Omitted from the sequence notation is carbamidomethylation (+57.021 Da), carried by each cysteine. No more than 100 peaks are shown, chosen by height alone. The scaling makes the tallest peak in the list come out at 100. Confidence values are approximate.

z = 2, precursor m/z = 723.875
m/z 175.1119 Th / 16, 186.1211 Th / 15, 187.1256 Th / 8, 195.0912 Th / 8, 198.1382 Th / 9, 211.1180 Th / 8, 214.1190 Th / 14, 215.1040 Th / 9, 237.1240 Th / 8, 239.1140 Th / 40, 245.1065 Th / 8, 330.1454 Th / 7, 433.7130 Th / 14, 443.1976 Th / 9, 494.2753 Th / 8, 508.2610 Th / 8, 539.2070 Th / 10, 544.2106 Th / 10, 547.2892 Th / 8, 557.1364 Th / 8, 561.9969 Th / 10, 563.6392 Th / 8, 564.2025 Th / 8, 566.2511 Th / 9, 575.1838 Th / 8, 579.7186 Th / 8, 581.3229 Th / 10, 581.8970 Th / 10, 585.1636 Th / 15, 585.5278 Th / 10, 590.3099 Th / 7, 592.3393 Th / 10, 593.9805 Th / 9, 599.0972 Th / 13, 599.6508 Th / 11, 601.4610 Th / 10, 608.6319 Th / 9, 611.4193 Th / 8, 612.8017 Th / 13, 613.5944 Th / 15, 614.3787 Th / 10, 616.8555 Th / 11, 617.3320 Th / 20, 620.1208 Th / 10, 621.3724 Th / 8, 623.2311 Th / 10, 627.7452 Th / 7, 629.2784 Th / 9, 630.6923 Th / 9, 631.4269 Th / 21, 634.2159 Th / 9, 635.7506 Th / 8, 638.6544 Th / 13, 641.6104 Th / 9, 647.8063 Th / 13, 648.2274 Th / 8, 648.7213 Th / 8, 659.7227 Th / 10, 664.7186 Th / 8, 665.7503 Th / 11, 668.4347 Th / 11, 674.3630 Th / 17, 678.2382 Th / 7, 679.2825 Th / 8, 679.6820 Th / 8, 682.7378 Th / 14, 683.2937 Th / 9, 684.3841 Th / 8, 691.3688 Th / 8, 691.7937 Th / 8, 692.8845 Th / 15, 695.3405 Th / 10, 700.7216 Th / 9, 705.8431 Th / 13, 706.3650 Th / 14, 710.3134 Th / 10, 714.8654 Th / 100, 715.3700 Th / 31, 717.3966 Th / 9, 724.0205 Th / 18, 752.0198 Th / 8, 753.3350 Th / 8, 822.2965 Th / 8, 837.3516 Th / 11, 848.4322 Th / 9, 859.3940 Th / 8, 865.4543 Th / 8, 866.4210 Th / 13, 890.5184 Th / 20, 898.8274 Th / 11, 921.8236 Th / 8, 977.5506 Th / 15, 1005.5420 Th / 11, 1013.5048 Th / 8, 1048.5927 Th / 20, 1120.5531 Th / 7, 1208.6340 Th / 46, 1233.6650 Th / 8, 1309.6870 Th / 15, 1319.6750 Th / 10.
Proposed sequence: HTCASPVLFSSLK [near certain, 99%]
Chemical formula: C64H103N17O19S
Bonds covered: 8 of 12
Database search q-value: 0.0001
Protein: PLU-1 family protein (TGME49_253750, S8F7G4)
Organism: Toxoplasma gondii
Observed mass: 1445.735 Da
Residues the ladder does not order: P6-V7, S10-K13
Labelled peaks: 581.3229 (y5) | 890.5184 (y8) | 977.5506 (y9) | 1048.5927 (y10) | 1208.6340 (y11) | 1309.6870 (y12) | 239.1140 (b2) | 753.3350 (b7) | 866.4210 (b8) | 433.7130 (b8^2+) | 1013.5048 (b9) | 539.2070 (b5-H2O) | 211.1180 (a2) | 714.8654 (precursor-H2O^2+) | 715.3700 (precursor-H2O^2+ isotope)

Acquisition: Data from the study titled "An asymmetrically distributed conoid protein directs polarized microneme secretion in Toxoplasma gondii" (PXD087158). The sample material stems from Toxoplasma gondii ME49. Proximity-labelling proteomics in Toxoplasma gondii to map protein neighbourhoods of the inner conoid. CF5-TurboID samples were compared with cytosolic TurboID controls, and N- and C-terminal ICAT TurboID fusions were compared with matching controls, with two to three biological replicates each. Enzymatic digestion was performed using trypsin.